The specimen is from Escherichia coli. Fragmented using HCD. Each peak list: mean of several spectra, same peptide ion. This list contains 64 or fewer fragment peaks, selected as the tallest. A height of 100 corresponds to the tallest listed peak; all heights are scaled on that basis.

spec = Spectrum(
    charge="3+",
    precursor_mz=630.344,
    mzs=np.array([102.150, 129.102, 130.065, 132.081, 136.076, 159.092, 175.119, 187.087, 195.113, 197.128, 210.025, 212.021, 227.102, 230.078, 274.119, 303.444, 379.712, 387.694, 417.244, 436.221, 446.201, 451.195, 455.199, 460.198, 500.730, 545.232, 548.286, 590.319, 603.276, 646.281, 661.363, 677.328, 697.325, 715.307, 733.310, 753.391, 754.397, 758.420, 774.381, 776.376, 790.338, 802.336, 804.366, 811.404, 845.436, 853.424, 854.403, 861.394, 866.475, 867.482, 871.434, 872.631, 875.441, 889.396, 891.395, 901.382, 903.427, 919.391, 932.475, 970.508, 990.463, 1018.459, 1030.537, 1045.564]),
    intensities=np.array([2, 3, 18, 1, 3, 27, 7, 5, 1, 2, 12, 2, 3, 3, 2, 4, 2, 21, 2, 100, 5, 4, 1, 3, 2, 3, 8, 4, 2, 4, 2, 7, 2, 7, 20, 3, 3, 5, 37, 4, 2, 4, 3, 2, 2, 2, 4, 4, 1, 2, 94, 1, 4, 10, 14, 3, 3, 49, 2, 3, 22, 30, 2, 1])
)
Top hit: NDIM(+15.99)LIKLSSPATLNSR
Chance of being right: 0.90
PTMs: oxidation on M4
Molecular formula: C80H141N23O27S
Matched intensity: 5%
Residues the ladder does not order: N1-D2, I3-L5, I6-K7, T13-S16
Matched peaks: 175.119 -> y1 +R; 590.319 -> y5; 661.363 -> y6 +A; 758.420 -> y7 +P; 379.712 -> y7++; 845.436 -> y8 +S; 932.475 -> y9 +S; 1045.564 -> y10 +L; 230.078 -> b2 +ND; 603.276 -> b5 +IM(+15.99)L